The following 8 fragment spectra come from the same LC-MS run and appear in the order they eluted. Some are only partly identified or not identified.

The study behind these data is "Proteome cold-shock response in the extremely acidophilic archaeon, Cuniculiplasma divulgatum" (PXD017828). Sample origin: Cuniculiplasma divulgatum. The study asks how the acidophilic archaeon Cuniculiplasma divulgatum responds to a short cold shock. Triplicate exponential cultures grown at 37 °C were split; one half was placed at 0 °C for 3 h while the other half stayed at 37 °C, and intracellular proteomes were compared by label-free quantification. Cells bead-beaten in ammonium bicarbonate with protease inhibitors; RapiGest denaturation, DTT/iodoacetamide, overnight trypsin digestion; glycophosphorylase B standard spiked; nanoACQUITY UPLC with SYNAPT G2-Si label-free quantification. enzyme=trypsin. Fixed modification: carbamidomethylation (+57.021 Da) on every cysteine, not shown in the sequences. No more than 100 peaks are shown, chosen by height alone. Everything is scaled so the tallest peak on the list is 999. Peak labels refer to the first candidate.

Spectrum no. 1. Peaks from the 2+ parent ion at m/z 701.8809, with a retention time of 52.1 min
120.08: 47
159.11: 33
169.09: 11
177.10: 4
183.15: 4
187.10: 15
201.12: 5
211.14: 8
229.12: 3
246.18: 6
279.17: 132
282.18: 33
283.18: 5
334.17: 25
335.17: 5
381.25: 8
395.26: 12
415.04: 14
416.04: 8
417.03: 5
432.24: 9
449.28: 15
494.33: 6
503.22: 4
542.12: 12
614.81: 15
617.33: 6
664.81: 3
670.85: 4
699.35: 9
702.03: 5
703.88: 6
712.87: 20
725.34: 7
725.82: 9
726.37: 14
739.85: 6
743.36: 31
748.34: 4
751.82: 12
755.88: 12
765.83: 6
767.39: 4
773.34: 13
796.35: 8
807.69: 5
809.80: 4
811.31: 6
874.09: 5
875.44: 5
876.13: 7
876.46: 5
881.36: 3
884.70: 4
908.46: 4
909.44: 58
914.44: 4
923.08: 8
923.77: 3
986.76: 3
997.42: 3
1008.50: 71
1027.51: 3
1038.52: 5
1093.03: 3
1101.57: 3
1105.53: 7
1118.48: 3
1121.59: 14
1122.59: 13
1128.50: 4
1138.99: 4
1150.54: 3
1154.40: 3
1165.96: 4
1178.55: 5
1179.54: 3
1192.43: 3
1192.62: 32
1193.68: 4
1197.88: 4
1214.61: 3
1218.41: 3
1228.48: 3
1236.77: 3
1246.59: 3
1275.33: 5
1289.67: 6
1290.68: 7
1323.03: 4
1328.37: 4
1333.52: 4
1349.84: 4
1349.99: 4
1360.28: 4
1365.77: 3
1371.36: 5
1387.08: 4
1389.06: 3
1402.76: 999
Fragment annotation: 246.18 is y2 +VK, 432.24 is y4 +GE, 617.33 is y6 +NA, 909.44 is y8 +YE, 1008.50 is y9 +V, 1121.59 is y10 +I, 1192.62 is y11 +A, 1289.67 is y12 +P, 282.18 is b3 +IPA, 395.26 is b4 +I, 494.33 is b5 +V, 1402.76 is prec, 283.18 is b3 isotope, 1122.59 is y10 isotope, 1290.68 is y12 isotope
Assignment: IPAIVYENAGEVK (confidence 0.90)

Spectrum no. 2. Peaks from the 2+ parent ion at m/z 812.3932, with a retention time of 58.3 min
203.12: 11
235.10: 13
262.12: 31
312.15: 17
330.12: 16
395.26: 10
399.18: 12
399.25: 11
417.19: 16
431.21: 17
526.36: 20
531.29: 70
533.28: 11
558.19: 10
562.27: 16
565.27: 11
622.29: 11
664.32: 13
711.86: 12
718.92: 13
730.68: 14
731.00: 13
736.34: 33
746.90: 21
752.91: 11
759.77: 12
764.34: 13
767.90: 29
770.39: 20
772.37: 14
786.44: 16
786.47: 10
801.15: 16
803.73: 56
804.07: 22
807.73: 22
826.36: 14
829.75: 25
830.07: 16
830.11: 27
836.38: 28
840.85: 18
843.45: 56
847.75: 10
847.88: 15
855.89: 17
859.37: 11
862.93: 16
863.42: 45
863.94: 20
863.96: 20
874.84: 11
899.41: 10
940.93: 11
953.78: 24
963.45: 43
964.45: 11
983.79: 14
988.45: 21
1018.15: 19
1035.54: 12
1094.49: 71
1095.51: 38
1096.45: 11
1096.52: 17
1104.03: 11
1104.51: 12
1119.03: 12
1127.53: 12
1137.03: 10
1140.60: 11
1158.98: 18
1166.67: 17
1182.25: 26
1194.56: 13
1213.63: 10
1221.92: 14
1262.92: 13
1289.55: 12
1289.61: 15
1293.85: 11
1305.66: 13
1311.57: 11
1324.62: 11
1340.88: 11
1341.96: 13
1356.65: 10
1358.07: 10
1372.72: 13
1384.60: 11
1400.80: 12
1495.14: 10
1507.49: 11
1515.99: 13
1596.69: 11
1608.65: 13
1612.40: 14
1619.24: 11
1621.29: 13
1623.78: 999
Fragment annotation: 736.34 is y6, 963.45 is y8 +NI, 1094.49 is y9 +M, 431.21 is b4, 312.15 is b3-H2O, 1623.78 is prec, 964.45 is y8 isotope, 1095.51 is y9 isotope, 1096.52 is y9 2nd isotope
Assignment: ISETVMNIETEMAR (confidence 0.90)

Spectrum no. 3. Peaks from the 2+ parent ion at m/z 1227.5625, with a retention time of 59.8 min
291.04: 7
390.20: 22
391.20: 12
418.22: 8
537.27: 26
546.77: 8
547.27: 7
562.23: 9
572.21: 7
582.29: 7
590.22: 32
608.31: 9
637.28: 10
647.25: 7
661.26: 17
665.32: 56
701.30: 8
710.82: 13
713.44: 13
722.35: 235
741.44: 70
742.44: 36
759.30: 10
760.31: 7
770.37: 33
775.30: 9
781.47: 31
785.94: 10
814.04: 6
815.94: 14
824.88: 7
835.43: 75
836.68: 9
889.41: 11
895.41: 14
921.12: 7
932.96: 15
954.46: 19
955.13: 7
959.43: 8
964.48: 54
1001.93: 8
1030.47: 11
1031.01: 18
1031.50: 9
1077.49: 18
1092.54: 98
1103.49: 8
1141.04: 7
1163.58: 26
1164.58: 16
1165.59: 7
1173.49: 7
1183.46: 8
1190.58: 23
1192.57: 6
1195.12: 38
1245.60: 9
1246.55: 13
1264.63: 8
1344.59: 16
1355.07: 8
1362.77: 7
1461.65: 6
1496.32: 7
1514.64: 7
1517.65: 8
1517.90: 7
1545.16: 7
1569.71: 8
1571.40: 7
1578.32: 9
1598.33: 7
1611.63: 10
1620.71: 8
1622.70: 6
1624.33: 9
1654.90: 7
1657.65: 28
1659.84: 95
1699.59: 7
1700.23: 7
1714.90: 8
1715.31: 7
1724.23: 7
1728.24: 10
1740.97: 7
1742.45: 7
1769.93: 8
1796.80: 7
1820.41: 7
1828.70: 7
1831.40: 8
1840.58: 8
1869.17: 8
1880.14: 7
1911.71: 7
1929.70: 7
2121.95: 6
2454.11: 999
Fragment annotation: 390.20 is y4, 537.27 is y5 +F, 608.31 is y6 +A, 665.32 is y7 +G, 722.35 is y8 +G, 835.43 is y9 +I, 964.48 is y10 +E, 1092.54 is y12 +GA, 1163.58 is y13 +A, 582.29 is y13++, 1264.63 is y14 +T, 932.96 is y20++, 590.22 is b6, 661.26 is b7 +A, 775.30 is b8 +N, 1103.49 is b11 +INT, 2121.95 is b23, 572.21 is b6-H2O, 1173.49 is b12-NH3, 1344.59 is b14-H2O, 562.23 is a6, 2454.11 is prec, 391.20 is y4 isotope, 1164.58 is y13 isotope, 1165.59 is y13 2nd isotope
Assignment: GSDCGIANINTSTAGAEIGGAFGGEK (confidence 0.90)

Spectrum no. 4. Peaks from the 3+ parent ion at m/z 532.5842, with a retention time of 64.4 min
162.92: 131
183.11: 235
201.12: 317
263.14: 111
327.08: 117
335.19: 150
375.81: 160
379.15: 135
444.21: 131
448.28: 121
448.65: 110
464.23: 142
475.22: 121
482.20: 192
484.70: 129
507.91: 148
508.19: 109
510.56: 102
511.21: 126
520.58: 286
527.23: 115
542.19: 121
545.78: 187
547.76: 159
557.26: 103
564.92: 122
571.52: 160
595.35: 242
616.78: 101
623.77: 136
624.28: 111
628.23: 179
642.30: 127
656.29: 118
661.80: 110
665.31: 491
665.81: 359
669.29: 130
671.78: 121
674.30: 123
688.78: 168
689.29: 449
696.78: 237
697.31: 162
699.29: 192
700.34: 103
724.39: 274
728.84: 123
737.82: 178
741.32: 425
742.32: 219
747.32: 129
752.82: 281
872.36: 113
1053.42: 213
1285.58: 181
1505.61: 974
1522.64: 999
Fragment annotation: 335.19 is y3 +TSK, 448.28 is y4 +I, 595.35 is y5 +F, 724.39 is y6 +E, 628.23 is b5, 741.32 is b6 +I, 872.36 is b7 +M, 742.32 is b6 isotope
Assignment: YDHPDIMEFITSK (confidence 0.90)

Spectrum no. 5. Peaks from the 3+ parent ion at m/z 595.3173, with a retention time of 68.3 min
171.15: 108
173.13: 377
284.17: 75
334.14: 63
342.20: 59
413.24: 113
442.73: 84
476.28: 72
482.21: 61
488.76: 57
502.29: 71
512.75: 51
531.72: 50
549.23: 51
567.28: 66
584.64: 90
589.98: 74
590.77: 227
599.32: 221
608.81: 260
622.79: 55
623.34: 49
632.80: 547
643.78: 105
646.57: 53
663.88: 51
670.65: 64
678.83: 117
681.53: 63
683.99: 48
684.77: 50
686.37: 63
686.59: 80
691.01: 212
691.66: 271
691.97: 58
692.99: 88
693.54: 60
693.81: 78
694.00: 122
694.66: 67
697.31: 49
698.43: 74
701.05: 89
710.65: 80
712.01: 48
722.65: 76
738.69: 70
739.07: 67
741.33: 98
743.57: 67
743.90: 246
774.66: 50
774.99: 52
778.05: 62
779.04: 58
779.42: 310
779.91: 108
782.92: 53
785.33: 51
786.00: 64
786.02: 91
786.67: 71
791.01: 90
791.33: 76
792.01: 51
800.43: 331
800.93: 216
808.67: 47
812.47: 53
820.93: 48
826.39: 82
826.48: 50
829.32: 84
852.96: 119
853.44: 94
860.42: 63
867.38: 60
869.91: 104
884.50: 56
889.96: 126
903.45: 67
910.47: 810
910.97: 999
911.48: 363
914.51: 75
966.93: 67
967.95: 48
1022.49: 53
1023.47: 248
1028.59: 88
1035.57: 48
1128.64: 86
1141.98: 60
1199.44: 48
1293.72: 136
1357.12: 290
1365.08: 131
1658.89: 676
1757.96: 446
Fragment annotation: 284.17 is y2 +HK, 884.50 is y8, 686.37 is y13++, 743.90 is y14++ +D, 800.43 is y15++ +L, 413.24 is b4, 800.93 is y15++ isotope
Assignment: AILDIASSEGLISMVHK (confidence 0.90)

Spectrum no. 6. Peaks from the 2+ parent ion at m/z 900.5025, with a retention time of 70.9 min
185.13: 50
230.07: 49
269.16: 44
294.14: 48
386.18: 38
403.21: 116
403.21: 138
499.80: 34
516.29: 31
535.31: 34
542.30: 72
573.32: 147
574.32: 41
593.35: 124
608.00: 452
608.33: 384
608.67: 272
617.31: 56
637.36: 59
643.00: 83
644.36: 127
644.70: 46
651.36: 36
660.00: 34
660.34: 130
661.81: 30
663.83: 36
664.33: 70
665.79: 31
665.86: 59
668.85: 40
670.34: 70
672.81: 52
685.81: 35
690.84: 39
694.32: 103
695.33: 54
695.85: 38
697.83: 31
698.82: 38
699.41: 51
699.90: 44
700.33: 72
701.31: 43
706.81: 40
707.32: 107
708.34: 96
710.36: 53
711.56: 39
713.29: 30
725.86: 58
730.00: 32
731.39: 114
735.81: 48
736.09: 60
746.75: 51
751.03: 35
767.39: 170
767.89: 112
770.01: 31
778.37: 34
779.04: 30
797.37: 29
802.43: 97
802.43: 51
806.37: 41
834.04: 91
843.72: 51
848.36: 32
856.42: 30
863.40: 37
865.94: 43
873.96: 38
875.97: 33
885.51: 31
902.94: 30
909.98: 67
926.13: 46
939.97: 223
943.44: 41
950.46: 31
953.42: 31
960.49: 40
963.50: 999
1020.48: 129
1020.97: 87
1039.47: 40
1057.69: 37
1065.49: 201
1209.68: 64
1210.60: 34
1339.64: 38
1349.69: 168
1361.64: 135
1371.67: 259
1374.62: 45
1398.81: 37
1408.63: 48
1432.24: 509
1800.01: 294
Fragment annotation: 403.21 is y3 +PMR, 516.29 is y4 +I, 573.32 is y5 +G, 644.36 is y6 +A, 731.39 is y7 +S, 802.43 is y8 +A, 185.13 is b2 +IA, 885.51 is b10, 386.18 is y3-NH3, 1209.68 is b14-H2O, 1800.01 is prec, 574.32 is y5 isotope
Assignment: IASLTAASVALASAGIPMR (confidence 0.90)

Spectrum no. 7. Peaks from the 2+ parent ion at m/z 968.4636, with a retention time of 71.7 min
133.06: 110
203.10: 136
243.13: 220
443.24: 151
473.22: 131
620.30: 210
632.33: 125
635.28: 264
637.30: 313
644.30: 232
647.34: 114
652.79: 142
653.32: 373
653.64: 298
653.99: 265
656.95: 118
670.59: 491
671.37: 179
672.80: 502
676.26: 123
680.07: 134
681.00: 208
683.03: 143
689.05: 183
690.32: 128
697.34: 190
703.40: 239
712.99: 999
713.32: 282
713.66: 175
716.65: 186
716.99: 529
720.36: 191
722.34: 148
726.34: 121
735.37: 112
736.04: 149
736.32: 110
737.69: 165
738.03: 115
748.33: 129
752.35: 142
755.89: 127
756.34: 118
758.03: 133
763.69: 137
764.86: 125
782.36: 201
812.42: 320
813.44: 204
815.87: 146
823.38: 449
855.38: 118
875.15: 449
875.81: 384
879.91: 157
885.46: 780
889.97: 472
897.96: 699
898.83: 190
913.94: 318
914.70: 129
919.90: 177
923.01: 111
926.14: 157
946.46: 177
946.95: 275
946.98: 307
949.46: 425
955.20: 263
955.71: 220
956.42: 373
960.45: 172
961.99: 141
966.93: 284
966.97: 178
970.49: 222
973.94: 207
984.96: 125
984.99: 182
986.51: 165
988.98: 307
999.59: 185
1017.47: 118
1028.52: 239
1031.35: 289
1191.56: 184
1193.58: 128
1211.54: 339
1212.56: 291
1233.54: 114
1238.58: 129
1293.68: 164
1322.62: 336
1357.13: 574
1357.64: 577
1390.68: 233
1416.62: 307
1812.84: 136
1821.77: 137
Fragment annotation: 722.34 is y6, 823.38 is y7 +T, 1193.58 is y11, 1322.62 is y12 +E, 726.34 is b7-NH3
Assignment: SINDAIEAADITMDSIEK (confidence 0.60)

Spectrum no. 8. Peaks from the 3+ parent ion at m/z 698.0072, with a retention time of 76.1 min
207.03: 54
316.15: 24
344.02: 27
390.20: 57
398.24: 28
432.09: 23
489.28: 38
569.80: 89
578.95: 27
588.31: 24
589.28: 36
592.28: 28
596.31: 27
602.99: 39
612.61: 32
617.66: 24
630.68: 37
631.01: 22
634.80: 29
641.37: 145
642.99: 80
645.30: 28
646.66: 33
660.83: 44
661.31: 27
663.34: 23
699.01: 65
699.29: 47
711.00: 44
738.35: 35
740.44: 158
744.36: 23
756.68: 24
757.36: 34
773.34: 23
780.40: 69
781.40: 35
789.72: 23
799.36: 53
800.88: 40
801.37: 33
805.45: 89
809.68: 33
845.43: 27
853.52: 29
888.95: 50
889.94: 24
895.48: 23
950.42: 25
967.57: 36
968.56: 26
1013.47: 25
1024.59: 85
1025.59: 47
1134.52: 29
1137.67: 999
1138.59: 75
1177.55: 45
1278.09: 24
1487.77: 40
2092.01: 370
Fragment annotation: 799.36 is y7, 1134.52 is y10 +FST, 738.35 is y13++ +LDI, 888.95 is y16++ +STI, 316.15 is b3 +SDI, 845.43 is b8
Assignment: SDISTILDIFSTPSDSHEK (confidence 0.90)